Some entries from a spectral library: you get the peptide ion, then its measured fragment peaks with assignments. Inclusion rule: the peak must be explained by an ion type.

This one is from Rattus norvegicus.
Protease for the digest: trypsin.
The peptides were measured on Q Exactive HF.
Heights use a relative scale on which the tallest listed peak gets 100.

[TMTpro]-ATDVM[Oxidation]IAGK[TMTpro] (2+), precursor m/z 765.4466
305.215:31 tag ion, 348.257:14 a1, 376.252:28 b1, 451.320:31 y1, 477.299:8 b2,
508.341:33 y2, 579.379:38 y3, 592.326:54 b3, 663.400:27 a4, 691.395:33 b4,
692.463:20 y4, 756.442:7 precursor-H2O++, 774.433:27 b5-CH4SO, 775.499:22 y5-CH4SO, 838.431:20 b5,
874.568:19 y6-CH4SO, 887.516:25 b6-CH4SO, 938.564:7 y6, 951.513:13 b6, 958.551:14 b7-CH4SO,
989.598:7 y7-CH4SO, 1022.552:11 b7, 1090.644:14 y8-CH4SO, 1529.886:100 precursor
Probability correct: 99%

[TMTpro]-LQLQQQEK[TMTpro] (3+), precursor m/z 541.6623
242.150:5 internal QL, 257.124:5 internal QQ, 305.215:21 tag ion, 390.304:8 a1, 418.299:41 b1,
451.320:53 y1, 518.362:5 a2, 546.357:100 b2, 562.351:13 y2-H2O, 580.363:32 y2,
631.446:9 a3, 642.415:4 b3-NH3, 659.441:38 b3, 690.410:8 y3-H2O, 691.395:11 y3-NH3,
708.422:16 y3, 759.505:4 a4, 787.500:22 b4, 818.469:8 y4-H2O, 819.453:10 y4-NH3,
836.481:9 y4, 915.560:5 b5
Probability correct: 99%

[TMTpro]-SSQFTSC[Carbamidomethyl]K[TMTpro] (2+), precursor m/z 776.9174
305.214:6 tag ion, 364.251:1 a1, 392.246:6 b1, 451.320:6 y1, 479.279:3 b2,
579.342:2 a3, 589.327:1 b3-H2O, 607.337:8 b3, 611.350:6 y2, 698.382:12 y3,
799.430:11 y4, 827.457:1 a5, 837.441:1 b5-H2O, 855.453:10 b5, 924.474:1 b6-H2O,
942.485:5 b6, 946.499:9 y5, 1074.548:3 y6, 1084.505:1 b7-H2O, 1102.514:3 b7,
1161.591:6 y7, 1552.828:100 precursor
Probability correct: 99%

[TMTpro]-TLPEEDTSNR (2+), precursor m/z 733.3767
112.087:1 R-NH3 immonium, 158.092:2 y1-NH3, 175.119:7 y1, 272.135:3 y2-NH3, 289.162:1 y2,
305.215:2 tag ion, 356.145:1 internal PEE, 359.168:1 y3-NH3, 376.194:1 y3, 378.267:1 a1,
406.262:11 b1, 471.172:3 internal PEED, 477.241:29 y4, 491.351:3 a2, 501.336:2 b2-H2O,
519.346:14 b2, 592.268:6 y5, 721.311:7 y6, 724.371:5 precursor-H2O++, 745.442:4 b4,
850.352:1 y7, 874.483:3 b5, 930.379:3 y8-NH3, 947.406:18 y8, 989.511:10 b6,
1060.490:7 y9, 1090.559:2 b7, 1465.745:100 precursor
Probability correct: 99%